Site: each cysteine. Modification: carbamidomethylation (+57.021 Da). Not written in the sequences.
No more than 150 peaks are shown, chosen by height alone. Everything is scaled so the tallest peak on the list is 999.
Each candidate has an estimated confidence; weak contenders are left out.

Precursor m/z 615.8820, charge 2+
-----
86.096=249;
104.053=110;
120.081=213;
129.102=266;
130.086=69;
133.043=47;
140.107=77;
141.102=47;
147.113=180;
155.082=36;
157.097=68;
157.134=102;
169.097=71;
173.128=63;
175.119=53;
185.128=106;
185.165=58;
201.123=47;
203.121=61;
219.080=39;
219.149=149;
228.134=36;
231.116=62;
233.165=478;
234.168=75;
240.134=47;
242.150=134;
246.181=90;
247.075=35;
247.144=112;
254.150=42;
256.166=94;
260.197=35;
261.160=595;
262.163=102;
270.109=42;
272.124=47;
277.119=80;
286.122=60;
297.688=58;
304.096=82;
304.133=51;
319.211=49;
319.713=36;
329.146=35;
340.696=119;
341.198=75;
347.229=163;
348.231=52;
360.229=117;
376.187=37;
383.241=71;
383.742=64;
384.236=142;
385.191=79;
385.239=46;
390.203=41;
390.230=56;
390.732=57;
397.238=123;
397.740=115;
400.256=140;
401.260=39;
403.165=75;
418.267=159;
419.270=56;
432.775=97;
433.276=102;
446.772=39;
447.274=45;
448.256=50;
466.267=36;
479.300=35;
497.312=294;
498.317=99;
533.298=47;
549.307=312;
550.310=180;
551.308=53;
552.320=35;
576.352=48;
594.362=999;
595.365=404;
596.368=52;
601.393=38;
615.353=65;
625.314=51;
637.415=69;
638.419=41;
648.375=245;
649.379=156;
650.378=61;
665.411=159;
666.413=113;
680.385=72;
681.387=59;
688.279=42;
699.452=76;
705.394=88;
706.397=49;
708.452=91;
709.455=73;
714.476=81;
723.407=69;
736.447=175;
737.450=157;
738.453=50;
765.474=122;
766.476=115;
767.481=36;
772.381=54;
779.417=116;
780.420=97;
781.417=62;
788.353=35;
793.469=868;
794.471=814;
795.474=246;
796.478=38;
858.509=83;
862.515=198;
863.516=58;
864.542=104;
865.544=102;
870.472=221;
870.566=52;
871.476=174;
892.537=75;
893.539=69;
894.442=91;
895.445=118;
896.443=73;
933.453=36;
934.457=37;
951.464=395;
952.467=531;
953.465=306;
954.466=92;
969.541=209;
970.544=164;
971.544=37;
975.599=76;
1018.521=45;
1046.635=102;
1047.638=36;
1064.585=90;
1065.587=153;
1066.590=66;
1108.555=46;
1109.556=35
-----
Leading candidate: ALAIYK(prop)QVLR
Chance of being right: 40%
Neutral mass: 1229.749 Da
Interpreted peaks: 86.096 -> L/I immonium | 157.134 -> a2 | 175.119 -> y1 | 185.128 -> b2 | 256.166 -> b3 | 699.452 -> y5 | 862.515 -> y6 | 863.516 -> y6 isotope | 975.599 -> y7 | 1046.635 -> y8 | 1047.638 -> y8 isotope

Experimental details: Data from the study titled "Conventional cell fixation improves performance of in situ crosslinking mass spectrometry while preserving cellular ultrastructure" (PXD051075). Species listed for the study: Escherichia coli and Homo sapiens. The proteins had been digested by trypsin. Instrument and fragmentation method: Orbitrap Eclipse, HCD.